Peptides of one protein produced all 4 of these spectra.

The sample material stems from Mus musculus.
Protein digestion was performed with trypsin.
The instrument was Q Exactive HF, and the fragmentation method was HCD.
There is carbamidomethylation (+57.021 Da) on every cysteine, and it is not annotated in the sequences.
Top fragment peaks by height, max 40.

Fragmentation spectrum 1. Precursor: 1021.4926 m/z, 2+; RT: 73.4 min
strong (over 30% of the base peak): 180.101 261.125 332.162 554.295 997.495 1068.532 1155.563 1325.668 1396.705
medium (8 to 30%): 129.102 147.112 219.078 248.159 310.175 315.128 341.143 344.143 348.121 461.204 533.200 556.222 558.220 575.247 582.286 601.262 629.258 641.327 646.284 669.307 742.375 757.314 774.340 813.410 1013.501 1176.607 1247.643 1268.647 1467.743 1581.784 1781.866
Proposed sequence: IM[Oxidation]AENAAGISAPSATSPFYK (confidence 99%)
Ion assignments: {"147.112": "y_1+ +K", "310.175": "y_2+ +Y", "554.295": "y_4+ +PF", "641.327": "y_5+ +S", "742.375": "y_6+ +T", "813.410": "y_7+ +A", "997.495": "y_9+ +PS", "1068.532": "y_10+ +A", "1155.563": "y_11+ +S", "1268.647": "y_12+ +I", "1325.668": "y_13+ +G", "1396.705": "y_14+ +A", "1467.743": "y_15+ +A", "1581.784": "y_16+ +N", "1781.866": "y_18+ +AE", "261.125": "b_2+ +IM[Oxidation]", "332.162": "b_3+ +A", "461.204": "b_4+ +E", "575.247": "b_5+ +N", "646.284": "b_6+ +A", "774.340": "b_8+ +AG", "129.102": "y_1-H2O+", "558.220": "b_5-NH3+", "582.286": "b_6-CH4SO+", "629.258": "b_6-NH3+", "757.314": "b_8-NH3+", "219.078": "int M[Oxidation]A", "315.128": "int AEN", "348.121": "int M[Oxidation]AE"}

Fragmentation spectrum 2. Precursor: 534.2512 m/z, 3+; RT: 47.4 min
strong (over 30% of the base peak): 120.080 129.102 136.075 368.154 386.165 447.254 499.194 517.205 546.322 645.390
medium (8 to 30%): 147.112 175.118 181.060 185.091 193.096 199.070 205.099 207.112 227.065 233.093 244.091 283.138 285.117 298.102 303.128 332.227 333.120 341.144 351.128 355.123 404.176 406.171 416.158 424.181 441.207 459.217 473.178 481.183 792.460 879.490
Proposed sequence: EDQGEYSFVVDGKK (confidence 99%)
Ion assignments: {"147.112": "y_1+ +K", "332.227": "y_3+ +GK", "447.254": "y_4+ +D", "546.322": "y_5+ +V", "645.390": "y_6+ +V", "792.460": "y_7+ +F", "879.490": "y_8+ +S", "129.102": "y_1-H2O+", "227.065": "b_2-H2O+", "355.123": "b_3-H2O+", "244.091": "int DQ", "120.080": "immonium F", "136.075": "immonium Y"}

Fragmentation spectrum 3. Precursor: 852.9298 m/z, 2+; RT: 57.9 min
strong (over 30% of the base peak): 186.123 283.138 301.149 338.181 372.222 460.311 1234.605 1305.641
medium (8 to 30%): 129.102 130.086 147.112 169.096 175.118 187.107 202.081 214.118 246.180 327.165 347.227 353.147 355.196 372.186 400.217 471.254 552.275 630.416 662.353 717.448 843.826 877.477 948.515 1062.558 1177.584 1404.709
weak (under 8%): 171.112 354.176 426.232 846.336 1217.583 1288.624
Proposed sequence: VSNVAGDNACSGILTVK (confidence 99%)
Ion assignments: {"147.112": "y_1+ +K", "246.180": "y_2+ +V", "347.227": "y_3+ +T", "460.311": "y_4+ +L", "630.416": "y_6+ +GI", "717.448": "y_7+ +S", "877.477": "y_8+ +C", "948.515": "y_9+ +A", "1062.558": "y_10+ +N", "1177.584": "y_11+ +D", "1234.605": "y_12+ +G", "1305.641": "y_13+ +A", "1404.709": "y_14+ +V", "187.107": "b_2+ +VS", "301.149": "b_3+ +N", "400.217": "b_4+ +V", "471.254": "b_5+ +A", "129.102": "y_1-H2O+", "130.086": "y_1-NH3+", "1217.583": "y_12-NH3+", "1288.624": "y_13-NH3+", "169.096": "b_2-H2O+", "283.138": "b_3-H2O+", "372.222": "a_4+", "171.112": "int VA", "186.123": "int NV-CO", "202.081": "int SN", "214.118": "int NV", "372.186": "int SNVA"}

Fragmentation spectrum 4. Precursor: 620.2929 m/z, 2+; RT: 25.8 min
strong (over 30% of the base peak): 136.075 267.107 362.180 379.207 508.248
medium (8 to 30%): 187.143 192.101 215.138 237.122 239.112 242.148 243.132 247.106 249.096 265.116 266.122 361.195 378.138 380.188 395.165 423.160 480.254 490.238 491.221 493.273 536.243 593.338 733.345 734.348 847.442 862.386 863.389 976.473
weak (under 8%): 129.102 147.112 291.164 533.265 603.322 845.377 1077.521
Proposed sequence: YTIEAENQSGK (confidence 99%)
Ion assignments: {"147.112": "y_1+ +K", "291.164": "y_3+ +SG", "533.265": "y_5+ +NQ", "733.345": "y_7+ +AE", "862.386": "y_8+ +E", "265.116": "b_2+ +YT", "129.102": "y_1-H2O+", "247.106": "b_2-H2O+", "237.122": "a_2+", "136.075": "immonium Y"}

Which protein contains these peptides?
Titin (Ttn, A2ASS6).